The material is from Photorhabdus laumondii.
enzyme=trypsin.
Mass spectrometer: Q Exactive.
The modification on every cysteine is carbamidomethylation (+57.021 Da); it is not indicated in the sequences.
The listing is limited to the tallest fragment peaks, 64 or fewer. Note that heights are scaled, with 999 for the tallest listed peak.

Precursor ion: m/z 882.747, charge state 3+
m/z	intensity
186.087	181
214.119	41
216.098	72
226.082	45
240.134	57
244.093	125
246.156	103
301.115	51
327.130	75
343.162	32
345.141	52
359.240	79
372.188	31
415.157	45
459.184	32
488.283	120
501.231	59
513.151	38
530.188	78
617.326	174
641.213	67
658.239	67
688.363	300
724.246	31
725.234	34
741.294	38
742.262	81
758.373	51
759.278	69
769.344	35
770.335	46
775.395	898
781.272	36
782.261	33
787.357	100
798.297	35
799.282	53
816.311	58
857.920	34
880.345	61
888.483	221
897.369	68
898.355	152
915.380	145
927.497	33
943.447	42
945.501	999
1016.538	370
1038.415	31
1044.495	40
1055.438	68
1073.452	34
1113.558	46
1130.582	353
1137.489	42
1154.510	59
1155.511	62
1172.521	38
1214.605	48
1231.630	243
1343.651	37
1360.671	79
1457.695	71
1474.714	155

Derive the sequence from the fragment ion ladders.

Precursor: m/z 882.747; charge: 3+; neutral mass: 2645.219 Da.

y ladder from the C-terminus, baseline water + proton = 19.018:
y2 246.156: +227.138 = tentatively A + R, or L/I + N, or Q + V, order unknown
y3 359.240: +113.084 = L/I
y4 488.283: +129.043 = E
y5 617.326: +129.043 = E
y6 688.363: +71.037 = A
y7 775.395: +87.032 = S
y8 888.483: +113.088 = L/I
y9 945.501: +57.018 = G
y10 1016.538: +71.037 = A
y11 1130.582: +114.044 = N
y12 1231.630: +101.048 = T
y13 1360.671: +129.041 = E
y14 1474.714: +114.043 = N
From: last y ion; to: whole peptide (MH+); difference: 1171.51 = a stretch of undetermined residues

Starting from a proton (1.007), the b series reads from the N-terminus:
b2 186.087: +185.080 = tentatively A + N, or G + Q, order unknown
b3 301.115: +115.028 = D
b4 415.157: +114.042 = N
b5 530.188: +115.031 = D
b6 658.239: +128.051 = Q
b8 816.311: +158.072 = tentatively A + S, or G + T, order unknown
b9 915.380: +99.069 = V
b11 1073.452: +158.072 = tentatively A + S, or G + T, order unknown
b12 1172.521: +99.069 = V

Sequence with mass gaps: (185.080 Da)DNDQ(158.072 Da)V(158.072 Da)VNETNAGLSAEEL(227.138 Da). Read L as L or I.

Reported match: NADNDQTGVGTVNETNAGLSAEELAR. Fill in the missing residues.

NA weighs 185.080, for the gap of 185.080.
TG weighs 158.069, for the gap of 158.072.
GT weighs 158.069, for the gap of 158.072.
AR weighs 227.138, for the gap of 227.138.
Its calculated mass is 2645.216 Da, and the precursor gives 2645.219.

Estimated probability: 99%
Fragment matches: 945.501 (y9) | 775.395 (y7) | 1016.538 (y10) | 1130.582 (y11) | 688.363 (y6) | 1231.630 (y12) | 888.483 (y8) | 186.087 (b2) | 617.326 (y5) | 1474.714 (y14) | 898.355 (b9-NH3) | 915.380 (b9) | 244.093 (internal DQ) | 488.283 (y4) | 246.156 (y2) | 742.262 (b7-NH3) | 1360.671 (y13) | 359.240 (y3) | 530.188 (b5) | 327.130 (internal DQT-H2O) | 216.098 (internal TN) | 1457.695 (y14-NH3) | 1055.438 (b11-H2O) | 897.369 (b9-H2O) | 641.213 (b6-NH3) | 658.239 (b6) | 1155.511 (b12-H2O 13C) | 1154.510 (b12-H2O) | 816.311 (b8) | 799.282 (b8-NH3) | 345.141 (internal DQT) | 758.373 (y7-NH3) | 301.115 (b3) | 1214.605 (y12-NH3) | 1113.558 (y11-NH3) | 415.157 (b4) | 214.119 (internal VN) | 1172.521 (b12) | 1343.651 (y13-NH3) | 798.297 (b8-H2O) | 857.920 (y17-NH3++) | 1073.452 (b11) | 927.497 (y9-H2O) | 459.184 (internal NDQT) | 343.162 (internal VNE) | 372.188 (internal GTVN)